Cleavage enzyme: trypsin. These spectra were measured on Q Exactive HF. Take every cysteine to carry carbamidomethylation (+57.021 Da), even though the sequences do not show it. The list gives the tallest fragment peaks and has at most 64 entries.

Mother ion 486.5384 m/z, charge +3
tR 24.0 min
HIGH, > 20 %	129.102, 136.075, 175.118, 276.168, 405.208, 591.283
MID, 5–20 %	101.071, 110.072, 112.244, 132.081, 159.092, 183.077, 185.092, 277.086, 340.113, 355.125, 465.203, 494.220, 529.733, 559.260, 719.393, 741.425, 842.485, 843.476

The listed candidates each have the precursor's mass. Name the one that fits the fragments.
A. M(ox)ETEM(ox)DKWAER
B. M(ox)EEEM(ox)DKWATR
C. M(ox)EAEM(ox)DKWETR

M(ox)EAEM(ox)DKWETR, labeled C. Matched b and y ions by option: 2 for A, 3 for B and 6 for C.

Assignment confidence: 0.99
What each peak is: 159.09 [imm. W]; 175.12 [y1+]; 276.17 [y2+]; 277.09 [b2+]; 405.21 [y3+]; 465.20 [p-CH4SO+++]; 591.28 [y4+]; 719.39 [y5+]